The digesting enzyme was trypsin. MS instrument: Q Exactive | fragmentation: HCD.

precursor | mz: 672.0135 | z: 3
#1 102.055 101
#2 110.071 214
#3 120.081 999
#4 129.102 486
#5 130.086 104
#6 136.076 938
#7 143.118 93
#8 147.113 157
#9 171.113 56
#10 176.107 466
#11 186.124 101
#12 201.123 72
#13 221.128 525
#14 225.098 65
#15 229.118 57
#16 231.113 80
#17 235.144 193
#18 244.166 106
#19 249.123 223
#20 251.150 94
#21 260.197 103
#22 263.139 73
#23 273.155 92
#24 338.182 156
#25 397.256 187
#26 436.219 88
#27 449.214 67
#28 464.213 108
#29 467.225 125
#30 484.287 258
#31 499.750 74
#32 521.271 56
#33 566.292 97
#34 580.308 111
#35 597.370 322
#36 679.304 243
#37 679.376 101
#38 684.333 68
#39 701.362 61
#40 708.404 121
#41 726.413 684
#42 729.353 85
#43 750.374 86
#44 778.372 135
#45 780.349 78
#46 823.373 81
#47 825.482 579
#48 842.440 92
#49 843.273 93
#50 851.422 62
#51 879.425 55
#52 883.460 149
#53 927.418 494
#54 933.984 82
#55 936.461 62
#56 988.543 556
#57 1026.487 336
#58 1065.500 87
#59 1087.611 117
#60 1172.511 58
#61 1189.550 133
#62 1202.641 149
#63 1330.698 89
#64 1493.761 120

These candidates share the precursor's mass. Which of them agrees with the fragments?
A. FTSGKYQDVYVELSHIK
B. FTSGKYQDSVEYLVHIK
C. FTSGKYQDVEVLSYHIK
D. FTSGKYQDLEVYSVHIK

A, sequence FTSGKYQDVYVELSHIK. Matched b and y ions per candidate: 21 for A, 14 for B, 16 for C and 14 for D.

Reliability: secure
Peak annotations:
- 147.113: y1
- 260.197: y2
- 397.256: y3
- 484.287: y4
- 597.370: y5
- 726.413: y6
- 825.482: y7
- 988.543: y8
- 1087.611: y9
- 1202.641: y10
- 1330.698: y11
- 1493.761: y12
- 883.460: y15 2+
- 933.984: y16 2+
- 249.123: b2
- 521.271: b5
- 684.333: b6
- 927.418: b8
- 464.213: b8 2+
- 1026.487: b9
- 1189.550: b10
- 129.102: y1-H2O
- 130.086: y1-NH3
- 708.404: y6-H2O
- 231.113: b2-H2O
- 221.128: a2
- 186.124: internal GK
- 201.123: internal LS
- 225.098: internal SH
- 229.118: internal VE
- 235.144: internal VY-CO
- 251.150: internal HI
- 263.139: internal VY
- 273.155: internal SGK
- 338.182: internal LSH
- 436.219: internal SGKY
- 467.225: internal ELSH
- 102.055: imm(E)
- 110.071: imm(H)
- 120.081: imm(F)
- 136.076: imm(Y)